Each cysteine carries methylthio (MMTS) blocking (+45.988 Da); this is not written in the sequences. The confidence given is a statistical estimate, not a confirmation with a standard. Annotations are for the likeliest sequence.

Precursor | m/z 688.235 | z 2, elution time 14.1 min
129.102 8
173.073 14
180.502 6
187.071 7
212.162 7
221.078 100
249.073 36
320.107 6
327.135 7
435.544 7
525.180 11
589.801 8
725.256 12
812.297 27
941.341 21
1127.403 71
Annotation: {"129.102": "y1-H2O+", "187.071": "internal-AD", "221.078": "a2+", "249.073": "b2+", "320.107": "b3+", "525.180": "y4+", "725.256": "y6+", "812.297": "y7+", "941.341": "y8+", "1127.403": "y10+"}
Suggested sequence: CVADESAENCDK
Posterior probability: 99%
Bond coverage: 6 of 11 | Protein match: Albumin (ALB, P02768) | Taxon: Homo sapiens | Neutral mass: 1374.455 Da | Cleavage: one end was not made by the enzyme

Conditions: This one is from Homo sapiens. Conditions of this sample: material: amniotic fluid. The proteins underwent trypsin digestion. Instrument: Orbitrap Exploris 480.